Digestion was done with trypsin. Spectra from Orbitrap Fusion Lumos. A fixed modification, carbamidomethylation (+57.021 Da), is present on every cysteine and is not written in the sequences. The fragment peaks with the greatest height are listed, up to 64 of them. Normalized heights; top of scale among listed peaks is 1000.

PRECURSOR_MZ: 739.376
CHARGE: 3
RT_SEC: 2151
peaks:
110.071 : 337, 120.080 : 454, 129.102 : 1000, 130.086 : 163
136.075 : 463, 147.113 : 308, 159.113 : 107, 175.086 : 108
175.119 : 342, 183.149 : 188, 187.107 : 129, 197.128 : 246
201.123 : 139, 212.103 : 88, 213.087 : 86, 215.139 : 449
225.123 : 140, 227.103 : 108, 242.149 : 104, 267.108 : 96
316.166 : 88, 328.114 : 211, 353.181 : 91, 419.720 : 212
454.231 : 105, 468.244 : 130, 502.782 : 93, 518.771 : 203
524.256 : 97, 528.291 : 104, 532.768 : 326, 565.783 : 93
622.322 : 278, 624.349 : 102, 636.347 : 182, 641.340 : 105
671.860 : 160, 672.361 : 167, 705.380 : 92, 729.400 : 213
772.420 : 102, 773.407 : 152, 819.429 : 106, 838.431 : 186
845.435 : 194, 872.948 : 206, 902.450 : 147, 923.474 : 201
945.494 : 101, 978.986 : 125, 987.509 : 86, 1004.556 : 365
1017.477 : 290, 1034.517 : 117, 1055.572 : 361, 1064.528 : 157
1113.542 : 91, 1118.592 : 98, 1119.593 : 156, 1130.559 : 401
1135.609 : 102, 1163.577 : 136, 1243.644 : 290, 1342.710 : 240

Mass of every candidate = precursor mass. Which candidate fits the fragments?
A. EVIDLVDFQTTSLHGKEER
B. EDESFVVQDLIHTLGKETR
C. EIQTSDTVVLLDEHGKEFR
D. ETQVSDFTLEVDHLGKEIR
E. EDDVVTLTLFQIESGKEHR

EIQTSDTVVLLDEHGKEFR, labeled C. Compare the matched b and y ions: 1 for A, 1 for B, 14 for C, 2 for D and 2 for E.

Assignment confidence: high
Annotation: 110.071 (imm H); 120.080 (imm F); 175.119 (y1); 215.139 (a2); 225.123 (b2-H2O); 353.181 (b3-H2O); 454.231 (b4-H2O); 565.783 (y9 2+); 622.322 (y10 2+); 636.347 (y5); 671.860 (y11 2+); 672.361 (y11 2+ M+1); 773.407 (y6); 872.948 (y15 2+); 902.450 (y7); 923.474 (y16 2+); 978.986 (y17-NH3 2+); 987.509 (y17 2+); 1017.477 (y8); 1113.542 (y9-NH3); 1130.559 (y9); 1243.644 (y10); 1342.710 (y11)
Likely co-fragmented peptide: YRLPHGNPEVPIADAEQAIK (3+, m/z 740.06): 147.113 (y1); 838.431 (b7); 845.435 (y8); 1055.572 (y10); 1064.528 (b9)